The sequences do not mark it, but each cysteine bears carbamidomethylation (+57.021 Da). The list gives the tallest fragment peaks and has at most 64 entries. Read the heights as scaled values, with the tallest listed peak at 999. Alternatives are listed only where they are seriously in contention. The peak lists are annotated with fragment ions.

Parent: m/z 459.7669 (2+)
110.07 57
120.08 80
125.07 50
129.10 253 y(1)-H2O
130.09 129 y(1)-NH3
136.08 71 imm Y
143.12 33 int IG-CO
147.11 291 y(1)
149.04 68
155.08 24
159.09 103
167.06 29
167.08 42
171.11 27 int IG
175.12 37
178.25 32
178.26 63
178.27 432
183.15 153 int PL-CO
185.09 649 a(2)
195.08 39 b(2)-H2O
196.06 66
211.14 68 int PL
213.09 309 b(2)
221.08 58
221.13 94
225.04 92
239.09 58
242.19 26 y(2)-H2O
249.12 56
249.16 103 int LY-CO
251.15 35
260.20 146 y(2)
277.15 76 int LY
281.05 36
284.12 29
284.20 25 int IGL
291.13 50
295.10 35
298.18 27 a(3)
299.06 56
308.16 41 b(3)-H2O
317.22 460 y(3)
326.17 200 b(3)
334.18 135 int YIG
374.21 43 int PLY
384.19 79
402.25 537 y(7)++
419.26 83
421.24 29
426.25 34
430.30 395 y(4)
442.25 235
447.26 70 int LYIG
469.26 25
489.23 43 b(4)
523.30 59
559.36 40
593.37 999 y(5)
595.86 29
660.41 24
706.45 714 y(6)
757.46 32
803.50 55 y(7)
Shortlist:
#1 DPLYIGLK (secure, 99%)
Modified residues: none
Precursor mass error: -3.2 ppm
Backbone bonds with an ion: 7 of 7
From protein: Malic enzyme (ME3, A0A096MYA2)
Position in protein: 277-284
Observed mass: 917.519 Da
Order taken from the database: none

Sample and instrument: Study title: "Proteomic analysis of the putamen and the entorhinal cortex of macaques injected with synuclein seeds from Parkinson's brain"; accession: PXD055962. Sample conditions: organism: Papio (baboon). The digestion used trypsin. Instrument and fragmentation method: Orbitrap Fusion Lumos, HCD.